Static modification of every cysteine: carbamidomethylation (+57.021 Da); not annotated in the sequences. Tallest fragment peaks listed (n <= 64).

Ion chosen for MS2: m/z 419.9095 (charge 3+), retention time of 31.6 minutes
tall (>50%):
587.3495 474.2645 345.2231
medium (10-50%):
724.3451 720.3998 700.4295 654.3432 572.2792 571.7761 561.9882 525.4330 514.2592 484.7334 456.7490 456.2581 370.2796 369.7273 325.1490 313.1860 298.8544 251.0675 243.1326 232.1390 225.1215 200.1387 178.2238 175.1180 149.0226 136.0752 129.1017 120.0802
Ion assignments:
175.1180 y1
200.1387 a2
225.1215 internal LE-H2O
232.1390 y2
243.1326 internal LE
325.1490 b3-H2O
345.2231 y3
456.2581 y4-H2O
474.2645 y4
587.3495 y5
654.3432 b6-NH3
700.4295 y6
Peptide: QVDKSLLELGR (99%)
Modified residues: none
Elemental formula: C54H96N16O18
Precursor mass error: -1.7 ppm
Matched intensity: 48%
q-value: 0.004
Protein: Pyruvate kinase (pyk, I7GAS3)
Organism: Mycolicibacterium smegmatis
Measured neutral mass: 1256.707 Da
Stretches of unproven order: Q1-S5

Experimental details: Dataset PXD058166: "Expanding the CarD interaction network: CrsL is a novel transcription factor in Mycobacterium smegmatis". The biological material was derived from Mycolicibacterium smegmatis. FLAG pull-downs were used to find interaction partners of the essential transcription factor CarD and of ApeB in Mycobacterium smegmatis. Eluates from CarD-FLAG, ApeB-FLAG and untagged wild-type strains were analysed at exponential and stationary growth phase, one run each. Sample conditions: material: cells; genotype: wild type (untagged); time: stationary phase (24 h); medium: Middlebrook 7H9 with 0.2% glycerol and 0.05% Tween 80; extract: anti-FLAG immunoprecipitation eluate. Peptides were produced with trypsin as the protease. Fragmentation: HCD; instrument: Orbitrap Fusion Lumos.